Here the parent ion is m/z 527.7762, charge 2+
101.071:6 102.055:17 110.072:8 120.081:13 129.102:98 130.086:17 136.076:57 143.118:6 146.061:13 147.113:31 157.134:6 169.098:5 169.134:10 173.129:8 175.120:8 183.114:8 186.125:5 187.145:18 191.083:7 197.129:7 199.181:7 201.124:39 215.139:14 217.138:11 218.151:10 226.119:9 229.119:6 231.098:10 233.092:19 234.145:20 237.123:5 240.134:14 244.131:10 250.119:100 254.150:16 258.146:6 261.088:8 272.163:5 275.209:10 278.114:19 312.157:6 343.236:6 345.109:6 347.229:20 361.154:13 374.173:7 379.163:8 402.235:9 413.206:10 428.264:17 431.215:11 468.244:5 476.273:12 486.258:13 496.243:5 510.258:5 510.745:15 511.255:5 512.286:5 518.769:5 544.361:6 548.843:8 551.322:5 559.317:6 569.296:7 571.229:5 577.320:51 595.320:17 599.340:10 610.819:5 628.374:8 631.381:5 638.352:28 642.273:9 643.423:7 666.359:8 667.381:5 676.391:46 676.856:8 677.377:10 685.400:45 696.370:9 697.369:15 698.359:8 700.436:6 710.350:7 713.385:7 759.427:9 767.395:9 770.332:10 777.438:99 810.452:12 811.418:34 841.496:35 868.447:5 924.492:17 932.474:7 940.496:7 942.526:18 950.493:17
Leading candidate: NYTVTELSK (prob. 99%)
Modified residues: none | Elemental formula: C46H75N11O17 | Theoretical neutral mass: 1053.5342 Da | Mass error: +3.4 ppm | Share of listed intensity explained: 43% | Bonds covered: 8 of 8 | Precursor neutral mass: 1053.538 Da | Residues the ladder does not order: none
Fragment matches: 250.12 [a2] | 777.44 [y7] | 129.10 [y1-H2O] | 136.08 [Imm-Y] | 577.32 [y5] | 676.39 [y6] | 147.11 [y1] | 347.23 [y3] | 234.15 [y2] | 278.11 [b2] | 130.09 [y1-NH3] | 102.06 [Imm-E] | 361.15 [b3-H2O] | 476.27 [y4] | 431.22 [int(TVTE)] | 759.43 [y7-H2O] | 261.09 [b2-NH3] | 379.16 [b3] | 940.50 [y8] | 518.77 [prec-H2O^2]

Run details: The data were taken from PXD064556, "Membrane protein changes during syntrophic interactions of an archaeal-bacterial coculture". Species in the dataset: Nitratidesulfovibrio vulgaris str. Hildenborough and Methanococcus maripaludis S2. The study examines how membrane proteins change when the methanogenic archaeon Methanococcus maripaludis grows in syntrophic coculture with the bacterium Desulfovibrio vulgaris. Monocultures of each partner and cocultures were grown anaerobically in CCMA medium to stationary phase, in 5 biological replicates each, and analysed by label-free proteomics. The digesting enzyme was trypsin. Run on Orbitrap Exploris 480, fragmented with HCD.